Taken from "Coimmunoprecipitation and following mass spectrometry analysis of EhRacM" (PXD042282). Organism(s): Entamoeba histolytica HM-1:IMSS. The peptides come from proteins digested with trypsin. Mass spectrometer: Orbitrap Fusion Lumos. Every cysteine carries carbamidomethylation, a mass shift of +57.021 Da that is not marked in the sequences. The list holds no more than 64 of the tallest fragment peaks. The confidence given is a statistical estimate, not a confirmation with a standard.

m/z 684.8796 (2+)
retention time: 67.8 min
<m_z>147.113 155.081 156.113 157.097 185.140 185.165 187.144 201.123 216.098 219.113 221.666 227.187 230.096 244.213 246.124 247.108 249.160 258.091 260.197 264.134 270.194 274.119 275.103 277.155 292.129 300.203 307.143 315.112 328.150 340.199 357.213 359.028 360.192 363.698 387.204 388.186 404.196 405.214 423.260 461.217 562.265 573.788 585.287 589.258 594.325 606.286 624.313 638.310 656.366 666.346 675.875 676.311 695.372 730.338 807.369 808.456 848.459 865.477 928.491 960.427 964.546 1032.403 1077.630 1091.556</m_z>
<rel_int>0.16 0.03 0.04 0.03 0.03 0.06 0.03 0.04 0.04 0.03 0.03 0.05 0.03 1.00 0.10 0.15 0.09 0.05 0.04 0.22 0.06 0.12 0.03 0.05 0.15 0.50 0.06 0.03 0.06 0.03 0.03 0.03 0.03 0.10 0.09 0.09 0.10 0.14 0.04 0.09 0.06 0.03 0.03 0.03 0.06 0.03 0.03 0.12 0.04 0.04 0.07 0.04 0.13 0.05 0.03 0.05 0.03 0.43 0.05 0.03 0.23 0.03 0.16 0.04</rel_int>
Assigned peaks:
* 147.113 = y(1) +K
* 260.197 = y(2) +L
* 423.260 = y(3) +Y
* 594.325 = y(5) +GN
* 695.372 = y(6) +T
* 808.456 = y(7) +L
* 865.477 = y(8) +G
* 964.546 = y(9) +V
* 1077.630 = y(10) +L
* 292.129 = b(2) +QY
* 405.214 = b(3) +L
* 848.459 = y(8)-NH3
* 274.119 = b(2)-H2O
* 275.103 = b(2)-NH3
* 387.204 = b(3)-H2O
* 388.186 = b(3)-NH3
* 928.491 = b(9)-H2O
* 1091.556 = b(10)-H2O
* 264.134 = a(2)
* 675.875 = prec-H2O++
* 157.097 = VG internal
* 249.160 = YL-CO internal
* 277.155 = YL internal
Best match: QYLVGLTGNYLK, 99%
Modified residues: none
Precursor mass error: -0.2 ppm
Protein match: Protein farnesyltransferase/geranylgeranyltransferase type-1 subunit alpha (EHI_074760, A0A8U0WPZ6)
Protein positions: 115-126
Residues the ladder does not order: Q1-Y2, G8-N9